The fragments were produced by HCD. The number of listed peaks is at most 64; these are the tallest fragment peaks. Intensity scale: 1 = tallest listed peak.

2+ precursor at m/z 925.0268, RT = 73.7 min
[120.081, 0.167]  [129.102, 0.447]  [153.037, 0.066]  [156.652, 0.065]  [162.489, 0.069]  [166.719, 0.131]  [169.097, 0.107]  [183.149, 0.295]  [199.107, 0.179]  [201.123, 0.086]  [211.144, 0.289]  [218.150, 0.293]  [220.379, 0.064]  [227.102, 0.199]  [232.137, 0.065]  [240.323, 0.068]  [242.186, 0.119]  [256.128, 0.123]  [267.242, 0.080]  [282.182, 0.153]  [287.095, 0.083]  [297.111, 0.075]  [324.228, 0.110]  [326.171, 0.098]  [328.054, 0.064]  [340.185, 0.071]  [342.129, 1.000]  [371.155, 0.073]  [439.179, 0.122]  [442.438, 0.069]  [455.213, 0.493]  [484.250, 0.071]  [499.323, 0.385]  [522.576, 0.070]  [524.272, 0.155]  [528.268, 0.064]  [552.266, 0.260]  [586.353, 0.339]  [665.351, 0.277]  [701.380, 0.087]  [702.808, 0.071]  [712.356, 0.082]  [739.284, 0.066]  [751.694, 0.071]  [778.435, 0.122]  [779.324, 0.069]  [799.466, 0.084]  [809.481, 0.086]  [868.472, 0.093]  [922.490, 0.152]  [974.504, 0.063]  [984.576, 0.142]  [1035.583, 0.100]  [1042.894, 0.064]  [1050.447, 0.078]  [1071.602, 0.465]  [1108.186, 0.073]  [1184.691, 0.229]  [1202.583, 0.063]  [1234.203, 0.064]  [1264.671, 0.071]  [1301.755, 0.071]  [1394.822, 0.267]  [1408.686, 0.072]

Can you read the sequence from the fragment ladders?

Taking the precursor at m/z 925.0268 with its charge of 2+, we get a neutral mass of 1848.039 Da.

Stepping through the y ions from the C-terminus, beginning from water plus a proton (19.018):
y2 218.150: +199.132 = a gap consistent with A + K
y? 499.323: +281.173 = a stretch of undetermined residues
y? 586.353: +87.030 = S
y? 701.380: +115.027 = D
y? 984.576: +283.196 = a stretch of undetermined residues
y? 1071.602: +87.026 = S
y? 1184.691: +113.089 = L/I
y? 1394.822: +210.131 = a gap consistent with L/I + P
Final y -> MH+: 454.22 = a stretch of undetermined residues

b series, N-terminal residue first, counted from a proton (1.007):
b2 211.144: +210.137 = a gap consistent with L/I + P
b3 340.185: +129.041 = E
b4 455.213: +115.028 = D
b5 552.266: +97.053 = P
b6 665.351: +113.085 = L/I
b7 778.435: +113.084 = L/I
b9 922.490: +144.055 = a gap consistent with G + S
b10 1035.583: +113.093 = L/I

Joining the ladders at b 922.490 and y 984.576: 57.01 = G
Joining the ladders at b 1035.583 and y 701.380: 113.09 = L/I

Together the steps give {210.137}EDPLLSGLLDS{281.173}{199.132}, with each open stretch written as its mass. L = Leu or Ile.

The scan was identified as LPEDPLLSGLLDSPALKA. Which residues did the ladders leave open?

210.137: LP, 210.137 by calculation
281.173: PAL, 281.174 by calculation
199.132: KA, 199.132 by calculation
The peptide's calculated mass is 1848.024 Da.

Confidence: 99%
Ion assignments: 169.097 [internal-PA], 183.149 [a2], 199.107 [internal-PE-28], 201.123 [y2-17], 211.144 [b2], 218.150 [y2], 227.102 [internal-PE], 242.186 [internal-LK], 256.128 [internal-SPA], 282.182 [internal-PAL], 324.228 [internal-PLL], 326.171 [internal-DPL], 340.185 [b3], 342.129 [internal-PED], 371.155 [internal-DSPA], 439.179 [internal-PEDP], 455.213 [b4], 499.323 [y5], 524.272 [a5], 552.266 [b5], 586.353 [y6], 665.351 [b6], 701.380 [y7], 778.435 [b7], 868.472 [y17(2+)], 922.490 [b9], 984.576 [y10], 1035.583 [b10], 1071.602 [y11], 1184.691 [y12], 1394.822 [y14]